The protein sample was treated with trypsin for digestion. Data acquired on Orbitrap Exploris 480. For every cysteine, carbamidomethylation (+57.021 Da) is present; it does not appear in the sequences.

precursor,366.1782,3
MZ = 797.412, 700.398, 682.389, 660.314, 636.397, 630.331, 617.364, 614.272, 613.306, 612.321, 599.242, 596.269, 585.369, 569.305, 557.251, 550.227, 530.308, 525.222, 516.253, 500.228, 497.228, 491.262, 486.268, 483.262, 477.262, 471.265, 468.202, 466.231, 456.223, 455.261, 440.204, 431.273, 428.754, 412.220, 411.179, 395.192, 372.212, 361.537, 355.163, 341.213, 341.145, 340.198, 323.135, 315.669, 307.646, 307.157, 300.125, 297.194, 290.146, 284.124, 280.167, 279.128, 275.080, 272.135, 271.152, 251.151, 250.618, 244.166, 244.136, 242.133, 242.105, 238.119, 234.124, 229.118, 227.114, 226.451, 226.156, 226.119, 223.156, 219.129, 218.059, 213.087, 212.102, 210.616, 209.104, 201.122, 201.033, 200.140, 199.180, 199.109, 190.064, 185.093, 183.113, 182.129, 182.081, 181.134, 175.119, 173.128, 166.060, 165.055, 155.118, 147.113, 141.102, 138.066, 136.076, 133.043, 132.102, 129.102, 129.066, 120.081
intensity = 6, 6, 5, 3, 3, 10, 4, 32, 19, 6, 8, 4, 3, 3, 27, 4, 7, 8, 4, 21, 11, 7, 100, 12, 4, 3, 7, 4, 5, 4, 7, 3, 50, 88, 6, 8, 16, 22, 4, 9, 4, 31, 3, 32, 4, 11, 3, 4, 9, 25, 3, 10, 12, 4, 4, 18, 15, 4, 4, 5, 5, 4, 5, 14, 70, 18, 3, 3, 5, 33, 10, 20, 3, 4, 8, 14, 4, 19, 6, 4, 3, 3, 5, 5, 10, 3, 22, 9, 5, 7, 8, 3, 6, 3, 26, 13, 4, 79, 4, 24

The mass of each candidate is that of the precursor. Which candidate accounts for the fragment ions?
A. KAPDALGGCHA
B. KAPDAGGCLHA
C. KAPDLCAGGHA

B

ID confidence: 99%
Interpreted peaks:
133.043  imm(C(cam))
182.129  b2-H2O
183.113  b2-NH3
200.140  b2
209.104  y2-H2O
227.114  y2
242.133  b5^2+
250.618  y4^2+
275.080  int(GGC)
279.128  y5^2+
280.167  b3-NH3
284.124  int(APD)
290.146  b7-H2O^2+
297.194  b3
340.198  y3
341.145  int(PDAG)
355.163  int(APDA)
395.192  b4-NH3
411.179  int(CLH)
412.220  b4
455.261  a5
466.231  b5-NH3
468.202  int(GCLH)
483.262  b5
500.228  y4
557.251  y5
614.272  y6